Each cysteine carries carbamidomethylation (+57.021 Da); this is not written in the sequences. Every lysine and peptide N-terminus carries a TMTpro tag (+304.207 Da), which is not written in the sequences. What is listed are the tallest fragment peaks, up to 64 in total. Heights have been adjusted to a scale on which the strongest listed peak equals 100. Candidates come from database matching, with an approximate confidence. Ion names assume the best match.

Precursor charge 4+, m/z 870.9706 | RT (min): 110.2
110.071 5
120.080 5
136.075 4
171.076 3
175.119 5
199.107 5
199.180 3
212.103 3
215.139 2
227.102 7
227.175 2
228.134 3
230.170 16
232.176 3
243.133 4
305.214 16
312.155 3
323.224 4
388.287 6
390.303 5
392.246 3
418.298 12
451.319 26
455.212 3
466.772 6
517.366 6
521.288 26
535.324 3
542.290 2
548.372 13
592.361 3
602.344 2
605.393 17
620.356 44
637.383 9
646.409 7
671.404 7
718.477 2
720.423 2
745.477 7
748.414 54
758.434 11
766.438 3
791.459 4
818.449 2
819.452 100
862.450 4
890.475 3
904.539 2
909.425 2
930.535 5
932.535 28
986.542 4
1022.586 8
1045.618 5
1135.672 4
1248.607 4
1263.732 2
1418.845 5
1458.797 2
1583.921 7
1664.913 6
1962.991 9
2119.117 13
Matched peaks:
* 136.075 = Y immonium
* 199.107 = TP internal
* 199.180 = II-28 internal
* 215.139 = IE-28 internal
* 227.102 = PE internal
* 227.175 = II internal
* 228.134 = VQ internal
* 243.133 = IE internal
* 305.214 = tag ion
* 392.246 = b1
* 451.319 = y1
* 455.212 = PELD internal
* 521.288 = b2
* 592.361 = a3
* 602.344 = b3-18
* 620.356 = b3
* 671.404 = y3
* 720.423 = a4
* 748.414 = b4
* 758.434 = y4
* 791.459 = a5
* 819.452 = b5
* 890.475 = y10^2
* 904.539 = a6
* 932.535 = b6
* 986.542 = y6
* 1045.618 = b7
* 1418.845 = y7
* 1664.913 = y9
* 2119.117 = y13
Best hit: SEVQAIIESTPELDMDKDLSGYK, 99%
Modified residues: only the fixed ones | Formula: C134[13C]21H253N29[15N]6O51S | Monoisotopic mass: 3479.8527 Da | Mass error: +0.2 ppm | Share of listed intensity explained: 67% | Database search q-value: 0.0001 | Source protein: C-Jun-amino-terminal kinase-interacting protein 4 (Spag9, Q58A65) | Residues: 339-361 | Protein's organism: Mus musculus | Observed mass: 3479.853 Da

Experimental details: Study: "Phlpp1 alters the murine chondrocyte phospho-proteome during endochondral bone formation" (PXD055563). The sample was sourced from Mus musculus. Sample conditions: material: chondrocytes; extract: total protein (unenriched); fraction: 12. The proteins had been digested by trypsin. The mass spectrometer was Orbitrap Fusion Lumos.